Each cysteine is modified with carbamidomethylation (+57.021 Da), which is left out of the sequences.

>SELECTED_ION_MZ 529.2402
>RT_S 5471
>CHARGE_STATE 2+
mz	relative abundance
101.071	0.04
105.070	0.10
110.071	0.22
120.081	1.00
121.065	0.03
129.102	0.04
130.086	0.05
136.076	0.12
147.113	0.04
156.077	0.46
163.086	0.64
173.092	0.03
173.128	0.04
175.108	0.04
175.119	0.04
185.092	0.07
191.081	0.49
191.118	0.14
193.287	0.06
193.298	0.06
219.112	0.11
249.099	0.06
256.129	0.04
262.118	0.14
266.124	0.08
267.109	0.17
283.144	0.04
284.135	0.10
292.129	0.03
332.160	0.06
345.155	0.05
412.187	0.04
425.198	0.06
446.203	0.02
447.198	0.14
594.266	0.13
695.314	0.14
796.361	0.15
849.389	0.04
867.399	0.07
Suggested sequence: [Carbamyl]-FATTFYQH - confident
Chemical formula: C50H64N12O14
Intensity explained: 82%
Species: Homo sapiens
Order not shown by the fragments: none
What each peak is: {"y1": 156.077, "y2": 284.135, "y3": 447.198, "y4": 594.266, "y5": 695.314, "y6": 796.361, "y7": 867.399, "b1": 191.081, "b2": 262.118, "y2-H2O": 266.124, "y2-NH3": 267.109, "y7-H2O": 849.389, "y7-H2O^2": 425.198, "b3-H2O": 345.155, "b4-H2O": 446.203, "a1": 163.086, "int(AT)": 173.092, "int(YQ)": 292.129, "int(TFY)": 412.187, "immonium Q": 101.071, "immonium H": 110.071, "immonium F": 120.081, "immonium Y": 136.076}

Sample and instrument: Sample species: Homo sapiens. Method used for fragmentation: HCD.